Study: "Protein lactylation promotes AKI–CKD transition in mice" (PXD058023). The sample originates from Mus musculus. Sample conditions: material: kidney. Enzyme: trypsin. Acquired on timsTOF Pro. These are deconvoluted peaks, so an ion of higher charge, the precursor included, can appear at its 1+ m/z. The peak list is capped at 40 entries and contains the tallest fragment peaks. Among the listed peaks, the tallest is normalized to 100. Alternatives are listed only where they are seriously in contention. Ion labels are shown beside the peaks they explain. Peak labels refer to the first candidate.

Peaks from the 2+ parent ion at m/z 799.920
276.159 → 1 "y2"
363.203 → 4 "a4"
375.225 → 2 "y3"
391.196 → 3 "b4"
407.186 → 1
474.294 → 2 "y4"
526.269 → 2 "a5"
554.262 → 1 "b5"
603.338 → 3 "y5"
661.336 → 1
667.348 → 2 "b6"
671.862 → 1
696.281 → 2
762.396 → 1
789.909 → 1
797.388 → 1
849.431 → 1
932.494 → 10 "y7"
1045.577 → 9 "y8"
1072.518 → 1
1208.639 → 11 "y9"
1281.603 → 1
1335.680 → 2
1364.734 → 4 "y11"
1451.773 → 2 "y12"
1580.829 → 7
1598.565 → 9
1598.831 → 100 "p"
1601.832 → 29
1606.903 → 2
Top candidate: FSGVYLEK[+72.0211]EVVEK
P(correct): 0.90
PTMs: lactylation on K8
Explained intensity: 72%
From protein: Indolethylamine N-methyltransferase (Inmt, P40936)
Neutral mass: 1597.825 Da